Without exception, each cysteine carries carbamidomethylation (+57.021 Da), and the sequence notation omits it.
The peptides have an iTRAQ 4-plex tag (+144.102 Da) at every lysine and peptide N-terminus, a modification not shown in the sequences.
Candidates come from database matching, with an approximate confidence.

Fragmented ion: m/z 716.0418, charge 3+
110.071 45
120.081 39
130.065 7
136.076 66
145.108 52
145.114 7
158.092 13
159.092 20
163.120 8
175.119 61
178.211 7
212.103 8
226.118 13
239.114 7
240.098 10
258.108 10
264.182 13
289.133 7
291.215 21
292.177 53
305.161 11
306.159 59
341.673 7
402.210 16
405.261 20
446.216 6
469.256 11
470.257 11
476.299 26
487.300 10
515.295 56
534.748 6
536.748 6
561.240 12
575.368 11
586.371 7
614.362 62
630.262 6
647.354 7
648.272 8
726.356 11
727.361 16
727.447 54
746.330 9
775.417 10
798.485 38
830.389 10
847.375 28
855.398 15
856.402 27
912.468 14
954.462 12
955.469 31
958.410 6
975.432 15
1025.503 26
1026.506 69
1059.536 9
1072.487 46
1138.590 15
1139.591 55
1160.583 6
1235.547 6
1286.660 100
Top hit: EQLVLALYPQTTCFYR
ID confidence: high, 99%
Competing matches: none close
Modified residues: only the fixed ones
Calculated monoisotopic mass: 2145.1050 Da
Precursor error: -0.7 ppm
From protein: SAGA-associated factor 29 (Sgf29, Q9DA08)
Residues: 231-246
Taxon: Mus musculus
Matched peaks: 120.081 imm F | 136.076 imm Y | 145.108 cleaved tag | 158.092 y1-NH3 | 175.119 y1 | 402.210 b2 | 487.300 a3 | 515.295 b3 | 536.748 y8^2 | 586.371 a4 | 614.362 b4 | 727.447 b5 | 746.330 y5 | 798.485 b6 | 847.375 y6 | 958.410 y7-NH3 | 975.432 y7 | 1072.487 y8 | 1235.547 y9

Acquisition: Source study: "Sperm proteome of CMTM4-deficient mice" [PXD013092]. organism=Mus musculus. The sample: material: sperm; itraq mix: Cmtm4 knockout and wild type. Digestion protease: trypsin. Data were collected on Q Exactive.